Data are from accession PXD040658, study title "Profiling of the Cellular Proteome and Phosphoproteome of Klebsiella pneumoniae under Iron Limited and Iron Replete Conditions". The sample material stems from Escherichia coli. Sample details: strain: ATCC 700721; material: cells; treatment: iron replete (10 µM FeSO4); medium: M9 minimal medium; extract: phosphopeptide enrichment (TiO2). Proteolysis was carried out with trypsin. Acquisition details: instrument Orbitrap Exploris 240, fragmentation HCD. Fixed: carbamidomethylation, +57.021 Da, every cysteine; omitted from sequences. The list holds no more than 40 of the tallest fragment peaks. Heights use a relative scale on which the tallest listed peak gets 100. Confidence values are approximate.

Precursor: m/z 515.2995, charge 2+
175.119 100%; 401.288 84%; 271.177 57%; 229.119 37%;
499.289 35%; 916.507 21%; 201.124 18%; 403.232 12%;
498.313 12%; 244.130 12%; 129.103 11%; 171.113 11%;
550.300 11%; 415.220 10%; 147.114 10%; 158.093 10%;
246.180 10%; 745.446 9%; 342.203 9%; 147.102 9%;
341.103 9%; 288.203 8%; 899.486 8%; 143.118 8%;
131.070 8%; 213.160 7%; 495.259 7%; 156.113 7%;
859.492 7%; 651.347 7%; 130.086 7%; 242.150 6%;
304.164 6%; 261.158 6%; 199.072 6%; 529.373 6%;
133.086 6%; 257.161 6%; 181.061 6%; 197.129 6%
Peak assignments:
y1: 147.114
y2: 246.180
y5: 529.373
y7: 745.446
y8: 859.492
y9: 916.507
b2: 171.113
y1-H2O: 129.103
y1-NH3: 130.086
y9-NH3: 899.486
a2: 143.118
a3: 257.161
Putative IDs:
  LGNSEALVVK - 99%
PTMs: none
Elemental formula: C45H80N12O15
Precursor mass error: -2.1 ppm
Bond coverage: 6 of 9
Protein match: Taurine-binding periplasmic protein (tauA, Q47537)
Location: 102-111
Precursor neutral mass: 1028.584 Da